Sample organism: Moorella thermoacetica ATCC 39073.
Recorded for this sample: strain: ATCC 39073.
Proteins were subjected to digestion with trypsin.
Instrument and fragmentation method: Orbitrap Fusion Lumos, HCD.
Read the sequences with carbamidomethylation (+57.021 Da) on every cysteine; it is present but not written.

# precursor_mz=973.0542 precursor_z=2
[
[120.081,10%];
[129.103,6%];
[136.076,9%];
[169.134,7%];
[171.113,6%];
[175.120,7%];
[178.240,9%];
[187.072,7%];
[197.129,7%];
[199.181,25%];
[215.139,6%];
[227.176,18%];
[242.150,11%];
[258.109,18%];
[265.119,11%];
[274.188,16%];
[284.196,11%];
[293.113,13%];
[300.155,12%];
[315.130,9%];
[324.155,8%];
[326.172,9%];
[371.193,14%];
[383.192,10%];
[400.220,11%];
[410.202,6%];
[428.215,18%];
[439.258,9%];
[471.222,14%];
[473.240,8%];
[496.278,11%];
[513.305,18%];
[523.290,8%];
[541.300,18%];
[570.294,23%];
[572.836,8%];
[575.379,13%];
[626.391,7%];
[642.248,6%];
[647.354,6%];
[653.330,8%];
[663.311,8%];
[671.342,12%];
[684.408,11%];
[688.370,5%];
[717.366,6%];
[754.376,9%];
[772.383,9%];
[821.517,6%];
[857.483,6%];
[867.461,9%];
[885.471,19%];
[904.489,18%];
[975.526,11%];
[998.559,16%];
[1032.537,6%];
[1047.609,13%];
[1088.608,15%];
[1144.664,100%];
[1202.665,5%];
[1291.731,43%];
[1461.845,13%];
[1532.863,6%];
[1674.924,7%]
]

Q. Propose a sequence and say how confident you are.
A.
* ILGEAGIFPPEFVTTLIK (0.99)

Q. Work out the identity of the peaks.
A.
- 120.081: F immonium
- 129.103: y1-H2O
- 199.181: a2
- 227.176: b2
- 242.150: AGI internal
- 258.109: GEA internal
- 284.196: b3
- 300.155: LGE internal
- 315.130: GEAG internal
- 324.155: PPE internal
- 371.193: LGEA internal
- 471.222: FPPE internal
- 473.240: PEFV internal
- 513.305: a6
- 523.290: b6-H2O
- 541.300: b6
- 570.294: PPEFV internal
- 572.836: y10(2+)
- 575.379: y5
- 671.342: PPEFVT internal
- 821.517: y7
- 1047.609: y9
- 1144.664: y10
- 1291.731: y11
- 1461.845: y13
- 1532.863: y14

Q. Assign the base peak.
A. The peak at m/z 1144.664 belongs to y10, i.e. the last 10 residues (PPEFVTTLIK), charge 1+.

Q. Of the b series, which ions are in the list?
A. b2, b3 and b6.

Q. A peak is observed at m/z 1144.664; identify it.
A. The annotation at m/z 1144.664 is y10, which stands for the last 10 residues (PPEFVTTLIK), charge 1+.